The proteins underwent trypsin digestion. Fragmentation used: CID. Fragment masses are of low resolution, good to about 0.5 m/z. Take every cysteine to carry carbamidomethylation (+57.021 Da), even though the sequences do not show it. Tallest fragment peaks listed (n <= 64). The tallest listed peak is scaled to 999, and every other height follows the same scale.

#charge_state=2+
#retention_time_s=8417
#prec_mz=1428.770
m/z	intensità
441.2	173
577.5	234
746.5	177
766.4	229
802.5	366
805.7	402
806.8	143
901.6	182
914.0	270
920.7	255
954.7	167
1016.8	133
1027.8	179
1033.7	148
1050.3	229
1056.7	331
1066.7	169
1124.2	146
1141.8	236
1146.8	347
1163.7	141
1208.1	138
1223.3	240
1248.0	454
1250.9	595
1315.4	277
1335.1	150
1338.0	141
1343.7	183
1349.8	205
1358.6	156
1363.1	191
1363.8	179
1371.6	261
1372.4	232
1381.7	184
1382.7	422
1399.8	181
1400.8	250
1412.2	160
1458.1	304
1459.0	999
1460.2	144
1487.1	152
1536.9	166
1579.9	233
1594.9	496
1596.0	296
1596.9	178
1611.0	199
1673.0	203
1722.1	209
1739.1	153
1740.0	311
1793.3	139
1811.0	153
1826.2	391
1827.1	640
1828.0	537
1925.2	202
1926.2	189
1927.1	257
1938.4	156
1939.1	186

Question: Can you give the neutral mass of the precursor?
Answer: From (m/z − 1.00728) × 2 we get 2855.525 Da.

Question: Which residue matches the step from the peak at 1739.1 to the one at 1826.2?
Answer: A residue mass of 87.0, that of serine (S), matches the observed gap of 87.1.

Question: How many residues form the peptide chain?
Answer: It contains 27 residues.

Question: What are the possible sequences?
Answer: DLESMGISVVSGSHPLTLLDNNPIIVK[+8.0142]
ID confidence: 0.99

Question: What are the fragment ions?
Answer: 577.5 [y5+], 805.7 [y7+], 920.7 [y8+], 1033.7 [y9+], 1146.8 [y10+], 1248.0 [y11+], 1458.1 [y13+], 1594.9 [y14+], 1739.1 [y16+], 1826.2 [y17+], 1925.2 [y18+], 746.5 [b7+], 1399.8 [b14+], 1016.8 [y9-NH3+], 1722.1 [y16-NH3+], 1381.7 [b14-H2O+], 806.8 [y7+ isotope], 1596.0 [y14+ isotope], 1926.2 [y18+ isotope]

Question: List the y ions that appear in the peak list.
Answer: y5, y7, y8, y9, y10, y11, y13, y14, y16, y17 and y18.

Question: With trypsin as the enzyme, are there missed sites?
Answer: No, none.